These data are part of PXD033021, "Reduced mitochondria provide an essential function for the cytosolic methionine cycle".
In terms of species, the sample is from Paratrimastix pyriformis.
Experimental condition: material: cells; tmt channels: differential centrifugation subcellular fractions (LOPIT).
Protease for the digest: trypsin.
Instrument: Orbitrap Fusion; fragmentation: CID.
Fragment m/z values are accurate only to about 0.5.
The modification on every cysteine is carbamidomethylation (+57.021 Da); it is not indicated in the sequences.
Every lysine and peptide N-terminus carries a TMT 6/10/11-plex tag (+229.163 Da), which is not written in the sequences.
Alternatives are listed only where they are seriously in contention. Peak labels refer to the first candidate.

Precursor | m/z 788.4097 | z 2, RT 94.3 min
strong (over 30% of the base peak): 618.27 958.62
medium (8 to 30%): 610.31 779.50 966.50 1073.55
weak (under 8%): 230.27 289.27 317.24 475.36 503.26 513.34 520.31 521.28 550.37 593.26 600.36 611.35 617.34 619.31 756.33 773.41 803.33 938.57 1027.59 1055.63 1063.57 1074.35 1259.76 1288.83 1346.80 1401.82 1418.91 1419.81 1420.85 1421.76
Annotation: 513.34 (y4+), 610.31 (y5+ +P), 773.41 (y6+ +Y), 958.62 (y8+ +GQ), 1073.55 (y9+ +N(+0.98)), 1259.76 (y10+ +W), 317.24 (b1+ +S), 503.26 (b2+ +W), 618.27 (b3+ +N(+0.98)), 803.33 (b5+ +GQ), 966.50 (b6+ +Y), 1063.57 (b7+ +P), 1401.82 (b10+ +PQL), 593.26 (y5-NH3+), 1055.63 (y9-H2O+), 600.36 (b3-H2O+), 289.27 (a1+), 475.36 (a2+), 938.57 (a6+), 779.50 (parent-H2O++), 611.35 (y5+ isotope), 619.31 (b3+ isotope), 1074.35 (y9+ isotope)
What it could be: {"SWN(+0.98)GQYPPQLR": "very strong, 98%"}
Modifications: deamidation on N3
Chemical formula: C69[13C]4H107N18[15N]O20
Calculated monoisotopic mass: 1574.8044 Da
Intensity explained: 91%
Protein match: dihydropyrimidine dehydrogenase (NADP(+)) (PAPYR_2780, A0ABQ8UP25)
Protein's organism: Paratrimastix pyriformis
Measured neutral mass: 1574.805 Da
Order taken from the database: G4-Q5, P8-L10